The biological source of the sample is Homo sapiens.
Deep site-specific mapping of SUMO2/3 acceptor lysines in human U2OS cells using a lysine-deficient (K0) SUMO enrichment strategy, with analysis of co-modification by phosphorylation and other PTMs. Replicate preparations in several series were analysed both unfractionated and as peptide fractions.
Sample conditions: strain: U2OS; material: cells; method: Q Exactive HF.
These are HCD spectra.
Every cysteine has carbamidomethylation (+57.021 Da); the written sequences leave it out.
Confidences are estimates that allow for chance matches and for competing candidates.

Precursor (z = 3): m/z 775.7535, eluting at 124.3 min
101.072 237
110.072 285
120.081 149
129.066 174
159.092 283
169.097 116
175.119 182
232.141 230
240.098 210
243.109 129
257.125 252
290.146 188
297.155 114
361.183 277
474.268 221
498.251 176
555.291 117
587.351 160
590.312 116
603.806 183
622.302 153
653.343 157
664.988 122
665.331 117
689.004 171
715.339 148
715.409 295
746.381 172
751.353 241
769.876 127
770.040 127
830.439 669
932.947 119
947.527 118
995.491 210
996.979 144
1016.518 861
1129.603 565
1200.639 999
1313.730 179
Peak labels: 175.119 y1 +R; 232.141 y2 +G; 361.183 y3 +E; 474.268 y4 +L; 587.351 y5 +L; 715.409 y6 +Q; 830.439 y7 +D; 1016.518 y8 +W; 1129.603 y9 +L; 1200.639 y10 +A; 1313.730 y11 +I; 297.155 b3-H2O; 101.072 immonium Q; 159.092 immonium W
Putative peptide: EKGRAVKN[+0.9840]QIALWDQLLEGR, probability 50%; alternatively EKGRAVKNQIALWDQLLEGR selected as M+1, probability 20%; alternatively EKGRAVKNQ[+0.9840]IALWDQLLEGR, probability 15%
Protein: Protein AATF (AATF, Q9NY61) | Residues: 222-241 | Organism: Homo sapiens